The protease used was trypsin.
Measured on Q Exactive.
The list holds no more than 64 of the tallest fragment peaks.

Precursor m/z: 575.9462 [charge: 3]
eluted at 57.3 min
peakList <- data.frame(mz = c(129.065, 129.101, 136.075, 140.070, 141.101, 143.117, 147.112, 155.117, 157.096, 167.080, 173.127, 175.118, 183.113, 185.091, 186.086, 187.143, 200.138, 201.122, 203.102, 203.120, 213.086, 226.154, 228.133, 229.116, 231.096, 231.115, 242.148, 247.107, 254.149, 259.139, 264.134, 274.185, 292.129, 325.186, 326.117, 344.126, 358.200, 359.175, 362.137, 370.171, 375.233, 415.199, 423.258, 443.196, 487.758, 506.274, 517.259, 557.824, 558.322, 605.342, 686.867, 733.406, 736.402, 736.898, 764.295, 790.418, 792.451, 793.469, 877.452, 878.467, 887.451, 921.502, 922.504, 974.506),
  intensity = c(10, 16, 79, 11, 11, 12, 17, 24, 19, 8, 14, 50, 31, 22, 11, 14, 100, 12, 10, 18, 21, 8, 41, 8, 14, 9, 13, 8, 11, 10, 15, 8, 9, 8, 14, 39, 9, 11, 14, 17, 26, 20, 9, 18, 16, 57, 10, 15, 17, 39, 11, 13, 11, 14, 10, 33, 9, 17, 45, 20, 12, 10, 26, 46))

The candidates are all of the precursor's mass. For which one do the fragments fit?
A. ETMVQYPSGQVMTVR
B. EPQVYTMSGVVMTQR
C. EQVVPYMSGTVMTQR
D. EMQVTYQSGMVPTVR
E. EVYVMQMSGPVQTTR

Choose A, ETMVQYPSGQVMTVR.

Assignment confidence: 99%
What each peak is: {"136.075": "immonium Y", "157.096": "int(PS-CO)", "167.080": "int(PS-H2O)", "173.127": "int(TV-CO)", "175.118": "y1", "183.113": "int(TV-H2O)", "185.091": "int(PS)", "186.086": "int(GQ)", "200.138": "int(VQ-CO)", "201.122": "int(TV)", "203.102": "a2", "203.120": "int(MV-CO)", "213.086": "b2-H2O", "228.133": "int(VQ)", "231.096": "b2", "231.115": "int(MV)", "264.134": "int(QY-CO)", "274.185": "y2", "292.129": "int(QY)", "344.126": "b3-H2O", "358.200": "y6-H2O(2+)", "359.175": "int(MVQ)", "362.137": "b3", "370.171": "int(PSGQ)", "375.233": "y3", "443.196": "b4-H2O", "487.758": "y9(2+)", "506.274": "y4", "605.342": "y5", "733.406": "y6", "790.418": "y7", "877.452": "y8", "974.506": "y9"}